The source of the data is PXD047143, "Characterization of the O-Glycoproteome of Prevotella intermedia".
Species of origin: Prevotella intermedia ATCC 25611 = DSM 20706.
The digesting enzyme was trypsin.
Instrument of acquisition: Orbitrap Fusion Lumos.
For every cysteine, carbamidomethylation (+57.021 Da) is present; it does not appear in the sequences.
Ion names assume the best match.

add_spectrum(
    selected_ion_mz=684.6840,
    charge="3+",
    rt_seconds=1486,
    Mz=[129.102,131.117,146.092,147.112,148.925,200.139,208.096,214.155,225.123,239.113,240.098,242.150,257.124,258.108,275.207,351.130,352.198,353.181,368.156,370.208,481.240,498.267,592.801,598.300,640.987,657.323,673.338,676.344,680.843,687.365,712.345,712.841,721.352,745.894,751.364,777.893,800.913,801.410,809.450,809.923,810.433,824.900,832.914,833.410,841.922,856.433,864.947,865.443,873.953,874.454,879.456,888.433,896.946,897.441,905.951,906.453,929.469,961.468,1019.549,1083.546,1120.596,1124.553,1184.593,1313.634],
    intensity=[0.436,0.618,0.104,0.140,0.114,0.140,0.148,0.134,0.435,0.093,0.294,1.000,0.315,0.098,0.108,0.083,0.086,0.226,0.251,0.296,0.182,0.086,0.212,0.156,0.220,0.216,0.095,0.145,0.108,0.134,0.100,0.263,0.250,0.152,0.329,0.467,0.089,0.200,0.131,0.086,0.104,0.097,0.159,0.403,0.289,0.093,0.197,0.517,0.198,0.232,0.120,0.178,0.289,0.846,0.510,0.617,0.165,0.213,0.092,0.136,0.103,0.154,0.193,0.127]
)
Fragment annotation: y1 +K 147.112, y2 +K 275.207, y6 751.364, y7 +K 879.456, y9 +GF 1083.546, y10 +T 1184.593, y10²⁺ 592.801, y11 +E 1313.634, y11²⁺ 657.323, y12²⁺ +Q 721.352, y13²⁺ +L 777.893, y14²⁺ +Q 841.922, y15²⁺ +Q 905.951, b2 +LQ 242.150, b3 +Q 370.208, b4 +Q 498.267, y1-H2O 129.102, y6-CH4SO 687.365, y9-CH4SO 1019.549, y10-CH4SO 1120.596, y12-H2O²⁺ 712.345, y12-NH3²⁺ 712.841, y13-CH4SO²⁺ 745.894, y14-CH4SO²⁺ 809.923, y14-H2O²⁺ 832.914, y14-NH3²⁺ 833.410, y15-CH4SO²⁺ 873.953, y15-H2O²⁺ 896.946, y15-NH3²⁺ 897.441, y16-NH3²⁺ 961.468, b2-NH3 225.123, b3-H2O 352.198, b3-NH3 353.181, b4-NH3 481.240, a2 214.155, int(QE-H2O) 240.098, int(QQ) 257.124, int(QE) 258.108, y15-CH4SO²⁺+i 874.454, y15²⁺+i 906.453
Best match: LQQQLQETGFKGE(+14.02)EM(+15.99)KK (confidence 45%) / LQQQLQETGFKGEE(+14.02)M(+15.99)KK (confidence 45%)
The fragments leave the site open.
Observed mass: 2051.030 Da